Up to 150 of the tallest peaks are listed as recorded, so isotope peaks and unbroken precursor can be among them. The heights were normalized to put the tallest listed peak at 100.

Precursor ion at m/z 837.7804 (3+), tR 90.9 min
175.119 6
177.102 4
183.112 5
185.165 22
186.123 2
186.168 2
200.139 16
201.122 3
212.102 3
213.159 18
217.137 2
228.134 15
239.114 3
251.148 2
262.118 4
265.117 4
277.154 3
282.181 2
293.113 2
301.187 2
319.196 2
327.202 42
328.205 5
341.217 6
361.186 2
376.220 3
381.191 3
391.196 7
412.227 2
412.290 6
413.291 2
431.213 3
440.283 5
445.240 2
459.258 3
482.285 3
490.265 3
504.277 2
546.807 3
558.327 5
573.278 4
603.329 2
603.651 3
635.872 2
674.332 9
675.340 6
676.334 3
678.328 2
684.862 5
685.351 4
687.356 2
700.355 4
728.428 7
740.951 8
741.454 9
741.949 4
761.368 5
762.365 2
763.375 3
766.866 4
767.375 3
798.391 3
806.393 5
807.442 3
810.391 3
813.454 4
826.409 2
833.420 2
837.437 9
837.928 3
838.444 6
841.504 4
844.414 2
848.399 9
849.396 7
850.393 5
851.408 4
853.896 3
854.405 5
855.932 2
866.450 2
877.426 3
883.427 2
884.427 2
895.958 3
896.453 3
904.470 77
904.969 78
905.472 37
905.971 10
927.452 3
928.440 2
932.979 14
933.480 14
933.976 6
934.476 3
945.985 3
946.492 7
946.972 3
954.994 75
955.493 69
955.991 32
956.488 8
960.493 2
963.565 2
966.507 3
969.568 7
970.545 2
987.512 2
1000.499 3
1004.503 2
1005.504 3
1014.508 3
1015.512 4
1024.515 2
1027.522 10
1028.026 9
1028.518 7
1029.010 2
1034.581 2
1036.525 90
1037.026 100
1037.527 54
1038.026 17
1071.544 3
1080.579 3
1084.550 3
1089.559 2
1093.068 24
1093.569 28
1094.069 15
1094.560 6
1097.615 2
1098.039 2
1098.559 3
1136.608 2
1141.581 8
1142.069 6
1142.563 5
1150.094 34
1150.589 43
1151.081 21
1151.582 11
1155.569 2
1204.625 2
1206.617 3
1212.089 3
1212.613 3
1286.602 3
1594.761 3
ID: VLNLYTPVNEFEERVSVSFIR, probability 99%
Mods: none; Chemical formula: C115H179N29O34; Calculated mass: 2510.3169 Da; Mass error: +1.0 ppm; Matched intensity: 74%; Backbone bonds with an ion: 13 of 20; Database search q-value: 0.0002; Organism: Mus musculus; Measured neutral mass: 2510.319 Da
Identified fragments:
  175.119 y1
  963.565 y8
  482.285 y8 2+
  546.807 y9 2+
  684.862 y11 2+
  806.393 y13 2+
  855.932 y14 2+
  904.470 y15 2+
  954.994 y16 2+
  1036.525 y17 2+
  1093.068 y18 2+
  1150.094 y19 2+
  1206.617 y20 2+
  213.159 b2
  327.202 b3
  440.283 b4
  945.985 b16 2+
  1204.625 y10-NH3
  1594.761 y13-NH3
  895.958 y15-NH3 2+
  946.492 y16-NH3 2+
  1027.522 y17-H2O 2+
  1084.550 y18-NH3 2+
  1141.581 y19-NH3 2+
  687.356 b6-NH3
  844.414 b14-NH3 2+
  185.165 a2
  412.290 a4
  200.139 int. LN-CO
  228.134 int. LN
  265.117 int. YT
  277.154 int. LY
  341.217 int. LNL
  391.196 int. NLY
  504.277 int. LNLY
  186.168 a2 13C
  328.205 b3 13C
  413.291 a4 13C
  896.453 y15-NH3 2+ 13C
  904.969 y15 2+ 13C
  905.472 y15 2+ 13C2
  905.971 y15 2+ 13C3
  955.493 y16 2+ 13C
  955.991 y16 2+ 13C2
  956.488 y16 2+ 13C3
  1028.026 y17-H2O 2+ 13C
  1037.026 y17 2+ 13C
  1037.527 y17 2+ 13C2
  1038.026 y17 2+ 13C3
  1093.569 y18 2+ 13C
  1094.069 y18 2+ 13C2
  1150.589 y19 2+ 13C
  1151.081 y19 2+ 13C2
  1151.582 y19 2+ 13C3

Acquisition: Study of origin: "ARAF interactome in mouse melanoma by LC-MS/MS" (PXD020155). The biological material was derived from Mus musculus. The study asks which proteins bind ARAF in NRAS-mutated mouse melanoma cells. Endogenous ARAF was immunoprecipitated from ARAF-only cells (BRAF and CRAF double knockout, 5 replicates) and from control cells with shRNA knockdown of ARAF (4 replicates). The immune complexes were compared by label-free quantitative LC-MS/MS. Experimental condition: strain: NRAS-mutated mouse melanoma cells; material: cultured melanoma cells; medium: HAM F-12 with 10% fetal bovine serum; extract: anti-ARAF immunoprecipitation, on-bead tryptic digest. The proteins were cleaved with trypsin. The mass spectrometer used was Q Exactive HF-X, with HCD as the fragmentation method.